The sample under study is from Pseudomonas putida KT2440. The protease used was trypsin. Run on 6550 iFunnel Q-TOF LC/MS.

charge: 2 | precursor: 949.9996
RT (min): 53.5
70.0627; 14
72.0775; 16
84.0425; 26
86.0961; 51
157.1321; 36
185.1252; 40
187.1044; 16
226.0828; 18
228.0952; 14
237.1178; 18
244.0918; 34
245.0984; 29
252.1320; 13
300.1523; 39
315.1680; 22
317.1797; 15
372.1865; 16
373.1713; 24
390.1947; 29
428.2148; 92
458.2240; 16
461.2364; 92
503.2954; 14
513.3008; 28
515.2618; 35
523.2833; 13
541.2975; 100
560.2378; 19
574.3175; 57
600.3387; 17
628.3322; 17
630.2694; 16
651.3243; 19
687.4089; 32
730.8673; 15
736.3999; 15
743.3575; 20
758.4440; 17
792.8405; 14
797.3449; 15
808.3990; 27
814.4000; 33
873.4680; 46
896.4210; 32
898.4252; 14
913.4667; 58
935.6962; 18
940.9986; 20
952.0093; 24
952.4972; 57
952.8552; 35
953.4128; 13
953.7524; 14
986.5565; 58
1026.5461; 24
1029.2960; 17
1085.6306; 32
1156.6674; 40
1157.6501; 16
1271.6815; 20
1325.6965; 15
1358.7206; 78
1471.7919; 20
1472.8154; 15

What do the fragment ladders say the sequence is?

A neutral mass of 1897.985 Da follows from the precursor at m/z 949.9996 with charge 2+.

Series: y; read from: C-terminus; start: water plus a proton (19.018):
y ion 390.1947: +371.1769 = a gap, left open
y ion 461.2364: +71.0417 = A
y ion 574.3175: +113.0811 = L/I
y ion 687.4089: +113.0914 = L/I
y ion 758.4440: +71.0351 = A
y ion 873.4680: +115.0240 = D
y ion 986.5565: +113.0885 = L/I
y ion 1085.6306: +99.0741 = V
y ion 1156.6674: +71.0368 = A
y ion 1271.6815: +115.0141 = D
y ion 1358.7206: +87.0391 = S
y ion 1471.7919: +113.0713 = L/I
Last y ion to whole peptide (MH+): 427.20 = a gap, left open

In the b series, reading runs from the N-terminus and begins at a proton (1.007):
b2 185.1252: +184.1179 = possibly A + L/I (order not shown)
b3 300.1523: +115.0271 = D
b4 428.2148: +128.0625 = Q
b5 541.2975: +113.0827 = L/I
b6 628.3322: +87.0347 = S
b7 743.3575: +115.0253 = D
b8 814.4000: +71.0425 = A
b9 913.4667: +99.0667 = V
b10 1026.5461: +113.0794 = L/I
b ion 1325.6965: +299.1504 = possibly L/I + W (order not shown)

Result: <184.1179>DQLSDAVLDALLA<371.1769>, incomplete where a mass is shown. Mass does not tell L from I, so L stands for either.

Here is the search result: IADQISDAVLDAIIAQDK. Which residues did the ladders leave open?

IA accounts for the 184.1179 gap (calc. 184.121).
QDK accounts for the 371.1769 gap (calc. 371.180).
Calculated mass 1898.000 Da; observed 1897.985 Da.

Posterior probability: 99%
Fragment assignments: immonium L/I at 86.0961 | a2+ at 157.1321 | b2+ at 185.1252 | int. DQ at 244.0918 | b3+ at 300.1523 | y3-H2O+ at 372.1865 | y3-NH3+ at 373.1713 | y3+ at 390.1947 | b4+ at 428.2148 | y4+ at 461.2364 | a5+ at 513.3008 | b5-H2O+ at 523.2833 | b5+ at 541.2975 | y5+ at 574.3175 | a6+ at 600.3387 | b6+ at 628.3322 | y6+ at 687.4089 | y14++ at 736.3999 | b7+ at 743.3575 | y7+ at 758.4440 | b8+ at 814.4000 | y8+ at 873.4680 | b9-NH3+ at 896.4210 | b9+ at 913.4667 | precursor-H2O++ at 940.9986 | y9+ at 986.5565 | b10+ at 1026.5461 | y10+ at 1085.6306 | y11+ at 1156.6674 | y12+ at 1271.6815 | b13+ at 1325.6965 | y13+ at 1358.7206 | y14+ at 1471.7919